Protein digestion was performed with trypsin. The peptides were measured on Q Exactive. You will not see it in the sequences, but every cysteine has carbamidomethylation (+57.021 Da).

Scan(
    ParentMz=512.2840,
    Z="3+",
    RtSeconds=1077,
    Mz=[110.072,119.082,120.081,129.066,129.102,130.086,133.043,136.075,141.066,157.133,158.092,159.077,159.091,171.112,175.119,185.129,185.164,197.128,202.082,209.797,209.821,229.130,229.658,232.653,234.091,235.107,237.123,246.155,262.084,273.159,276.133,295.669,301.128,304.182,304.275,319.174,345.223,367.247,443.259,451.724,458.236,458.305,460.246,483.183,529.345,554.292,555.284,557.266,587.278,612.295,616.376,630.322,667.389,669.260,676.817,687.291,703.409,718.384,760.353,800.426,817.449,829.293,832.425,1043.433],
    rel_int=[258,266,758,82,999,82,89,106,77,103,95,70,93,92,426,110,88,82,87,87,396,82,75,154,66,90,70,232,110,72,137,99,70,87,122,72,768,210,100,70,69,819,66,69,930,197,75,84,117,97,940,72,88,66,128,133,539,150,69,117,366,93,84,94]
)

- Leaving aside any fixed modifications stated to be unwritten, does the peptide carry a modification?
  None to report.

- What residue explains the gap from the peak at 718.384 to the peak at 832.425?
  The separation is 114.041, consistent with asparagine (N) at residue mass 114.043.

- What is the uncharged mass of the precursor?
  That works out to 1533.830 Da: (m/z − 1.00728) × 3.

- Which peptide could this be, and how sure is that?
  KKADFQNSSAIVAR
Confidence: 0.99

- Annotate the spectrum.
  y1 = 175.119; y2 = 246.155; y3 = 345.223; y4 = 458.305; y4++ = 229.658; y5 = 529.345; y6 = 616.376; y7 = 703.409; y8 = 817.449; b2++ = 129.102; b4 = 443.259; b5++ = 295.669; b6 = 718.384; b7 = 832.425; y1-NH3 = 158.092; y2-NH3 = 229.130; y8-NH3 = 800.426; b8-NH3++ = 451.724; SA-H2O internal = 141.066; AI-CO internal = 157.133; SA internal = 159.077; VA internal = 171.112; AI internal = 185.129; NS internal = 202.082; FQ internal = 276.133; immonium F = 120.081

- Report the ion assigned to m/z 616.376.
  m/z 616.376: y6, the last 6 residues (SAIVAR), charge 1+.

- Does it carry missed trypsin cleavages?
  Yes; the enzyme missed 2, after K1 and K2.